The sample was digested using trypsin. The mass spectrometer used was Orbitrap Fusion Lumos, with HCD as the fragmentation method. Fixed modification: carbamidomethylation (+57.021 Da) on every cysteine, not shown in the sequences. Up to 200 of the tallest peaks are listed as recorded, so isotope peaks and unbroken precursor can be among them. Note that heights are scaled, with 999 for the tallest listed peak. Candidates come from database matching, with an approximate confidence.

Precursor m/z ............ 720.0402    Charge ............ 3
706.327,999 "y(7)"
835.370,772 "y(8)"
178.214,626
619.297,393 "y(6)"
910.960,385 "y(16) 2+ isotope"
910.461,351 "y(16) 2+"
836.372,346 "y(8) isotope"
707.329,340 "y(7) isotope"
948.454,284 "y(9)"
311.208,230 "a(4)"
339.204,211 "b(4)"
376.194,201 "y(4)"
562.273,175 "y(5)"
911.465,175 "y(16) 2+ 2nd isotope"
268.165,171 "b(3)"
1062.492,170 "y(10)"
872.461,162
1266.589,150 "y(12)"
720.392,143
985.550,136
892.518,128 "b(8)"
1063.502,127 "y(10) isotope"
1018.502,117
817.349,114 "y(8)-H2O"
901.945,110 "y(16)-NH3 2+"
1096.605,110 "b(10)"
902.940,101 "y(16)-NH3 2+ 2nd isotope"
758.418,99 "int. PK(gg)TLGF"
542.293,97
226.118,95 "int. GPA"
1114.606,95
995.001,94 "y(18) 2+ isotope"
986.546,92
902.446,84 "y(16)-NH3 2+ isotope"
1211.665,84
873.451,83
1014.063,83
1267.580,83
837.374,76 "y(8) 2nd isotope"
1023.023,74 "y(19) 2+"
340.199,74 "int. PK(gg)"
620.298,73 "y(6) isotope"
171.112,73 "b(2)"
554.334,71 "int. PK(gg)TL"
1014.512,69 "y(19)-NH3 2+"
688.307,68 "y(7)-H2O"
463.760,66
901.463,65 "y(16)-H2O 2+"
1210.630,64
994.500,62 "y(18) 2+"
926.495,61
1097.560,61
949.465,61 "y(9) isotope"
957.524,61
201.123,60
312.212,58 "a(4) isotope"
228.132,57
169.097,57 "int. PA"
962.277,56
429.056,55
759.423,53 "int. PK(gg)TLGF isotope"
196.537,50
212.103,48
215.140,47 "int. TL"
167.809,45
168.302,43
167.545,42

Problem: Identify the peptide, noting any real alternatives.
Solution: LGPAPK(gg)TLGFNLESGWGSGR
Confidence: 99%

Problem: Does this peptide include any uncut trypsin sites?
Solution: No missed cleavages.